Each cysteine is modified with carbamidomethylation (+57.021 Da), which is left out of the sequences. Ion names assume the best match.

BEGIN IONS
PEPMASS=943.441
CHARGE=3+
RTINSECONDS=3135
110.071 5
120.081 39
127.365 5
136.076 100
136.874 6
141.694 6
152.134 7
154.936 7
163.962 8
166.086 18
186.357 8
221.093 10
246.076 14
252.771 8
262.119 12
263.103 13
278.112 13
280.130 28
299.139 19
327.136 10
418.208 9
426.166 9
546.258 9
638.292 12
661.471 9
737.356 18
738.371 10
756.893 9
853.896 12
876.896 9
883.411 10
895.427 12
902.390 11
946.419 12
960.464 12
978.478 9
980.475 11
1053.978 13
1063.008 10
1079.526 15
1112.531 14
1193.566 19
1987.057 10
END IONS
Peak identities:
110.07	imm(H)
120.08	imm(F)
136.08	imm(Y)
166.09	y1
262.12	y2-H2O
263.10	y2-NH3
278.11	internal YN
280.13	y2
299.14	internal YY-CO
327.14	internal YY
418.21	internal VNFG
426.17	y3-NH3
638.29	b6
737.36	b7
853.90	b16^2
960.46	b18^2
980.48	b9
1053.98	b20-NH3^2
1079.53	b10
1193.57	b11
What it could be:
- ADKDAHVWGVNLDGNNVNFGVYYNF (prob. 0.90)
PTMs: none
Calculated mass: 2827.2990 Da
Share of listed intensity explained: 65%
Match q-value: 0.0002
Precursor neutral mass: 2827.301 Da

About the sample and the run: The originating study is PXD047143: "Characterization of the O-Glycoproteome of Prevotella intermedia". Source organism: Prevotella intermedia ATCC 25611 = DSM 20706. Recorded for this sample: strain: ATCC 25611. Enzyme: trypsin. Source instrument: Orbitrap Fusion Lumos.